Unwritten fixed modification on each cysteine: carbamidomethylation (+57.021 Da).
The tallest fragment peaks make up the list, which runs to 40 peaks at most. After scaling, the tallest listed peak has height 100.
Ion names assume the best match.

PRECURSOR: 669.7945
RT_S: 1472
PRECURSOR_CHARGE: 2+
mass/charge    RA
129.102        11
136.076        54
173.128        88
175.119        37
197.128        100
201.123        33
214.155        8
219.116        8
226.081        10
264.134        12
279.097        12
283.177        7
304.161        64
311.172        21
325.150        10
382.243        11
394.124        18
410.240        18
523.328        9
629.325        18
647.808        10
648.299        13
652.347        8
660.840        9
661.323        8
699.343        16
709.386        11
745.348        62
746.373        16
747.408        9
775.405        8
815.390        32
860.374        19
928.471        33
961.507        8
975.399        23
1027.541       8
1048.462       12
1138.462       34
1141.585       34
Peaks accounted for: 136.076: Imm-Y; 173.128: a2+; 175.119: y1+; 201.123: b2+; 279.097: int(YD); 304.161: y2+; 394.124: int(YDD); 648.299: y6+; 745.348: y7+; 860.374: y8+; 975.399: y9+; 1138.462: y10+
Top hit: SIYDDPS(+27.99)AASER
Confidence: about even, 45%
Next best: SIYDDPSAAS(+27.99)ER, about even, 40%
Protein: Myofilin (PSYICH_LOCUS15409, A0A9P0D7X3); Residues: 66-77; Protein's organism: Psylliodes chrysocephalus

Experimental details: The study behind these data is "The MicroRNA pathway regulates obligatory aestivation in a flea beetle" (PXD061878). The sample is from Psylliodes chrysocephalus. Conditions of this sample: material: whole body, adult females (pool of 4). Protease used: trypsin. The measurements used Q Exactive as the mass spectrometer and HCD for fragmentation.